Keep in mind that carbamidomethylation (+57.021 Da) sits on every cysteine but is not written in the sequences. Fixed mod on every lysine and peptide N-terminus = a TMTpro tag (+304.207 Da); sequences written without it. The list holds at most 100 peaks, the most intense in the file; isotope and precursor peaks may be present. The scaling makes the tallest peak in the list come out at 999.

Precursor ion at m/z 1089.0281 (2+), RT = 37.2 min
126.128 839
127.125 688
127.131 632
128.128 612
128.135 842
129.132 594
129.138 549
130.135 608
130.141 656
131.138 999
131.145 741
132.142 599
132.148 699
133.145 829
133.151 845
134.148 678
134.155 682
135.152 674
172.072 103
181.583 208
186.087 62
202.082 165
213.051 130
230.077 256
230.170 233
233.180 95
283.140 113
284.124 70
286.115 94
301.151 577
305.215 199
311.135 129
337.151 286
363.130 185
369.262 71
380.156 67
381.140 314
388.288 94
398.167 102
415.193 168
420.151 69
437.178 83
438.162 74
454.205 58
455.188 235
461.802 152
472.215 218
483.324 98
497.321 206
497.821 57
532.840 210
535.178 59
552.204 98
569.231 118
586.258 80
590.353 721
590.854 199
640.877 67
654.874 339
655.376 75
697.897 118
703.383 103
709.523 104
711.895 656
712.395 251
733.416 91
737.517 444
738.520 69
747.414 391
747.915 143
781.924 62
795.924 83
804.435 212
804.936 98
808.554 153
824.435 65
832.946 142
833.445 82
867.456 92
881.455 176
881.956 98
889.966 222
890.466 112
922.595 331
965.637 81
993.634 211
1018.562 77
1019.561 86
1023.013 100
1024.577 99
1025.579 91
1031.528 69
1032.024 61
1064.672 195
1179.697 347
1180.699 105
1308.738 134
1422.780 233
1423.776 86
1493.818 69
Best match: KANAADENANGNVS[Phospho]N - almost certain, 99%
Error: +0.4 ppm; Intensity explained: 78%; Cleavages seen: 12 of 14; Source protein: Serine/arginine-rich splicing factor 4 (PF3D7_1022400, Q8IJI0); Species: Plasmodium falciparum; Precursor neutral mass: 2176.042 Da
Annotated peaks:
126.128 → tag reporter
127.125 → tag reporter
127.131 → tag reporter
128.128 → tag reporter
128.135 → tag reporter
129.132 → tag reporter
129.138 → tag reporter
130.135 → tag reporter
130.141 → tag reporter
131.138 → tag reporter
131.145 → tag reporter
132.142 → tag reporter
132.148 → tag reporter
133.145 → tag reporter
133.151 → tag reporter
134.148 → tag reporter
134.155 → tag reporter
135.152 → tag reporter
172.072 → int. NG
186.087 → int. AN
202.082 → y2-98
286.115 → int. NGN
301.151 → y3-98
305.215 → cleaved tag
415.193 → y4-98
472.215 → y5-98
586.258 → y6-98
654.874 → b7^2+
655.376 → b7^2+ M+1
703.383 → b8-17^2+
709.523 → a1
711.895 → b8^2+
712.395 → b8^2+ M+1
737.517 → b1
738.520 → b1 M+1
747.414 → b9^2+
747.915 → b9^2+ M+1
795.924 → b10-17^2+
804.435 → b10^2+
804.936 → b10^2+ M+1
808.554 → b2
824.435 → b11-17^2+
832.946 → b11^2+
833.445 → b11^2+ M+1
881.455 → b12-17^2+
881.956 → b12-17^2+ M+1
889.966 → b12^2+
890.466 → b12^2+ M+1
922.595 → b3
965.637 → a4
993.634 → b4
1064.672 → b5
1179.697 → b6
1180.699 → b6 M+1
1308.738 → b7
1422.780 → b8
1423.776 → b8 M+1
1493.818 → b9

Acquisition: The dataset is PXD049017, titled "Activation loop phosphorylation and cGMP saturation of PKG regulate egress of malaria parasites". Taxon: Plasmodium falciparum 3D7. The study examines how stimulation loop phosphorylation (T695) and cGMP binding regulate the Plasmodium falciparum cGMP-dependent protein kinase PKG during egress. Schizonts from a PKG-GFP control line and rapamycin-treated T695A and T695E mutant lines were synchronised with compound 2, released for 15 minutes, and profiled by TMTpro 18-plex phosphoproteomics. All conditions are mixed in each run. Enzyme: trypsin. Instrument: Orbitrap Eclipse, HCD.